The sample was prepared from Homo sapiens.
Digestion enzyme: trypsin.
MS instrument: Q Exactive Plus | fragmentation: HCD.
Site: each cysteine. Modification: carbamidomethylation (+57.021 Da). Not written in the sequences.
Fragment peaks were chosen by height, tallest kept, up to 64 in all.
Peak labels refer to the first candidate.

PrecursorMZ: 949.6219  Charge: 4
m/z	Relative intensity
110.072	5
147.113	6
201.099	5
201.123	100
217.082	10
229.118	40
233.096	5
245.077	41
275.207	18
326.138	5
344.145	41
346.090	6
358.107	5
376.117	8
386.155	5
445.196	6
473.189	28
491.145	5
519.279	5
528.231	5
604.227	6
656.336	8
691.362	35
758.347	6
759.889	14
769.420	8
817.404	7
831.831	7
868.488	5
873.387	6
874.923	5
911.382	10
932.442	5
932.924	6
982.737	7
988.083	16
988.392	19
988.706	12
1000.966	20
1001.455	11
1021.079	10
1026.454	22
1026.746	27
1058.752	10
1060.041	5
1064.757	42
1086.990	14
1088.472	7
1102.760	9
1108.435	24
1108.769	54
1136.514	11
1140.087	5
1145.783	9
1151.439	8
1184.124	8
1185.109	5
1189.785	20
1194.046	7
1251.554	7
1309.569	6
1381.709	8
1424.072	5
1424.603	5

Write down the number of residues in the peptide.
The peptide has 33 residues.

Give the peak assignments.
110.072 [immonium H]; 147.113 [y1]; 201.123 [a2]; 217.082 [internal DE-CO]; 229.118 [b2]; 245.077 [internal DE]; 275.207 [y2]; 326.138 [b3-H2O]; 344.145 [b3]; 346.090 [internal DDD]; 358.107 [internal DEM-H2O]; 376.117 [internal DEM]; 445.196 [a4]; 473.189 [b4]; 491.145 [internal DEMD]; 519.279 [y4]; 604.227 [b5]; 656.336 [y5]; 691.362 [y12++]; 759.889 [y13++]; 769.420 [y6]; 817.404 [y14++]; 868.488 [y7]; 874.923 [y15++]; 911.382 [y24+++]; 932.442 [y16++]; 988.083 [y26+++]; 1000.966 [y17++]; 1064.757 [y28+++]; 1086.990 [y19++]; 1108.435 [y29+++]; 1108.769 [y29+++ isotope]; 1136.514 [y20++]; 1151.439 [y30+++]; 1189.785 [y31+++]; 1194.046 [y21++]; 1251.554 [y22++]; 1381.709 [y12]; 1424.072 [y25++]

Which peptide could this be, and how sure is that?
DLDEMDDDDDDDDVGDHDDDHPGMEVVLHEDKK
ID confidence: 99%

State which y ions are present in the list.
y1, y2, y4, y5, y6, y7, y12, y13, y14, y15, y16, y17, y19, y20, y21, y22, y24, y25, y26, y28, y29, y30 and y31.

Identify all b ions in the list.
b2, b3, b4 and b5.

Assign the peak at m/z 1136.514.
The signal at m/z 1136.514 corresponds to y20++, namely the last 20 residues (VGDHDDDHPGMEVVLHEDKK), charge 2+.

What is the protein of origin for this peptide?
116 kDa U5 small nuclear ribonucleoprotein component (EFTUD2, Q15029), residues 32 to 64.